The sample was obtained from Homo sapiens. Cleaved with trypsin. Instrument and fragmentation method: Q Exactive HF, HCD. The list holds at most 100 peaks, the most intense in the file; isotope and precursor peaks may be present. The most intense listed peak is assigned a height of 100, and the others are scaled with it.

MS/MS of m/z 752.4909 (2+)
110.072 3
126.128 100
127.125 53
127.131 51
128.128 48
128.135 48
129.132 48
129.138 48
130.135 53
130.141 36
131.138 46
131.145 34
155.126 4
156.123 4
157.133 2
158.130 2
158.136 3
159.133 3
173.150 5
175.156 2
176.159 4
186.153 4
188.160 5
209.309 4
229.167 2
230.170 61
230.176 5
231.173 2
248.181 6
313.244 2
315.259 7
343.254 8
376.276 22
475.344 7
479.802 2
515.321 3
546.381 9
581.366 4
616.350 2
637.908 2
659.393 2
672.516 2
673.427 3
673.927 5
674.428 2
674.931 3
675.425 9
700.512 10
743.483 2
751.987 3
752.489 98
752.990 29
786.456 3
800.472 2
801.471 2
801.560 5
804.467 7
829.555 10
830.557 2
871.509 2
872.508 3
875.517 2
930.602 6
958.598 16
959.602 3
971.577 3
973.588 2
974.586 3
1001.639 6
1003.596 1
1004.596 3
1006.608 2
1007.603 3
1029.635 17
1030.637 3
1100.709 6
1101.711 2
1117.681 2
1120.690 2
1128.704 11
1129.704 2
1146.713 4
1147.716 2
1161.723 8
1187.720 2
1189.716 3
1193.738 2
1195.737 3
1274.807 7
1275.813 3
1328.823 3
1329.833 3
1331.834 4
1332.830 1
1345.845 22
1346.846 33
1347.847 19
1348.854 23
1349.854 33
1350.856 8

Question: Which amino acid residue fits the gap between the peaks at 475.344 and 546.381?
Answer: With a residue mass of 71.037, alanine (A) matches the gap of 71.037.

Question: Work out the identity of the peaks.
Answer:
m/z 376.276: y1 +K(+229.16)
m/z 475.344: y2 +V
m/z 546.381: y3 +A
m/z 675.425: y4 +E
m/z 804.467: y5 +E
m/z 1161.723: y6 +K(+229.16)
m/z 581.366: y6^2
m/z 343.254: b1 +(+229.16)-I
m/z 700.512: b2 +K(+229.16)
m/z 829.555: b3 +E
m/z 958.598: b4 +E
m/z 479.802: b4^2
m/z 1029.635: b5 +A
m/z 515.321: b5^2
m/z 1128.704: b6 +V
m/z 786.456: y5-18
m/z 315.259: a1
m/z 672.516: a2
m/z 801.560: a3
m/z 930.602: a4
m/z 1001.639: a5
m/z 1100.709: a6
m/z 743.483: parent-18^2
m/z 752.489: parent^2
m/z 616.350: int. K(+229.16)EE
m/z 230.170: cleaved tag
m/z 126.128: reporter ion
m/z 127.125: reporter ion
m/z 127.131: reporter ion
m/z 128.128: reporter ion
m/z 128.135: reporter ion
m/z 129.132: reporter ion
m/z 129.138: reporter ion
m/z 130.135: reporter ion
m/z 130.141: reporter ion
m/z 131.138: reporter ion
m/z 131.145: reporter ion
m/z 231.173: cleaved tag iso1
m/z 752.990: parent^2 iso1
m/z 830.557: b3 iso1
m/z 959.602: b4 iso1
m/z 1030.637: b5 iso1
m/z 1101.711: a6 iso1
m/z 1129.704: b6 iso1

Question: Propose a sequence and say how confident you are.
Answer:
#1 (+229.16)-IK(+229.16)EEAVK(+229.16)	0.99